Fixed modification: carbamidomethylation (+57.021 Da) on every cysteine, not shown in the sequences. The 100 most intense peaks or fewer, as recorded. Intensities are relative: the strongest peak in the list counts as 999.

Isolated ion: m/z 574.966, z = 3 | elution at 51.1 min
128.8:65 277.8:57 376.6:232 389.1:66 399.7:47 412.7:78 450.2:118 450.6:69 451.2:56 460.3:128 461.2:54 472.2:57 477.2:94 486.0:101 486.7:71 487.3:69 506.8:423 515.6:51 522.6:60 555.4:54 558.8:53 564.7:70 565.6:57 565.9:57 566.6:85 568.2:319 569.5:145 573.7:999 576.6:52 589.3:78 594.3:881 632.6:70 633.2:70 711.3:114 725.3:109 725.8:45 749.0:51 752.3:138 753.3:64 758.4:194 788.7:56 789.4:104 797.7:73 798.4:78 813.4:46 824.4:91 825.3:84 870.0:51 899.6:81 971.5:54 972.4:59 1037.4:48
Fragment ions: 460.3 y5, 589.3 y6 +E, 752.3 y7 +Y, 899.6 y8 +F, 450.2 y8^2, 506.8 y9^2 +L, 711.3 b7, 824.4 b8 +L, 412.7 b8^2, 971.5 b9 +F, 486.0 b9^2, 568.2 b10^2 +Y, 632.6 b11^2 +E, 725.3 b14^2 +GGA, 555.4 y10-18^2, 477.2 b9-18^2, 558.8 b10-18^2, 376.6 y10^3 or y7^2, 461.2 y5 M+1, 753.3 y7 M+1
Candidates:
1. VGARPDDLFYEGGAKK (99%)
Formula: C77H119N21O24; Calculated mass: 1721.8737 Da; Intensity explained: 38%; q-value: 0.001; Protein: Bifunctional protein FolD (folD, K0NHK9); Location: 39-54; Neutral mass: 1721.876 Da

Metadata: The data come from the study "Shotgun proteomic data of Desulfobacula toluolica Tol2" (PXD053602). Sample from Desulfobacula toluolica Tol2. Recorded for this sample: strain: Tol2; material: cells. The protein sample was treated with trypsin for digestion. Acquired on Bruker Daltonics amaZon series. Fragment m/z values are accurate only to about 0.5.